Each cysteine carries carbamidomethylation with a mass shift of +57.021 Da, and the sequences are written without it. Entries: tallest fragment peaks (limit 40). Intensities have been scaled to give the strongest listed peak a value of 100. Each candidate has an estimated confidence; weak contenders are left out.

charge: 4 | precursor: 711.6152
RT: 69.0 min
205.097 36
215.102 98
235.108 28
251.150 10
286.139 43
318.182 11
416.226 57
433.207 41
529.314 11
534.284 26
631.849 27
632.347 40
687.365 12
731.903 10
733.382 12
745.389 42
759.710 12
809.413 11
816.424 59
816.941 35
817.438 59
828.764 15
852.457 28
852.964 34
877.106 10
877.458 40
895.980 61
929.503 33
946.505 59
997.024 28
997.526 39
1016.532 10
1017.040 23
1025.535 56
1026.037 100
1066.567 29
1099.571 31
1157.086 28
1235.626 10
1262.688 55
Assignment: DVFGLDFGTTSAK(gg)QPVHLASELPSGR
Probability: 99%
Modifications: a diglycine remnant of ubiquitin on K13
Formula: C125H195N35O41
Calculated monoisotopic mass: 2842.4250 Da
Matched intensity: 84%
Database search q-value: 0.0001
Protein's organism: Mus musculus
Stretches of unproven order: D1-V2, F3-F7, K13-Q14, P15-V16, S20-E21, P23-R26
Assigned peaks: internal FG = 205.097, b2 = 215.102, internal HL = 251.150, internal GLD = 286.139, internal FGL = 318.182, y4 = 416.226, internal FGLD = 433.207, y5 = 529.314, y12 2+ = 631.849, y12 2+ isotope = 632.347, y13-NH3 2+ = 687.365, y7 = 745.389, y8 = 816.424, y14 2+ = 816.941, y14 2+ isotope = 817.438, y15 2+ = 852.457, y15 2+ isotope = 852.964, y24 3+ = 877.106, y16 2+ = 895.980, y9 = 929.503, y17 2+ = 946.505, y18 2+ = 997.024, y18 2+ isotope = 997.526, y19-H2O 2+ = 1016.532, y19-NH3 2+ = 1017.040, y19 2+ = 1025.535, y19 2+ isotope = 1026.037, y10 = 1066.567, y12 = 1262.688

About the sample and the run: Sample: Mus musculus. The study profiles protein ubiquitination in mouse macrophages polarized by different stimuli. Macrophages treated with PBS (control), LPS (pro-inflammatory) or IL-4 (alternative stimulation) were subjected to ubiquitin-remnant (K-ε-GG) peptide enrichment and label-free LC-MS/MS, one run per condition. Sample conditions: material: macrophages; treatment: vehicle (PBS); extract: K-ε-GG ubiquitin remnant peptide enrichment. Cleaved with trypsin. The mass spectrometer used was Q Exactive, with HCD as the fragmentation method.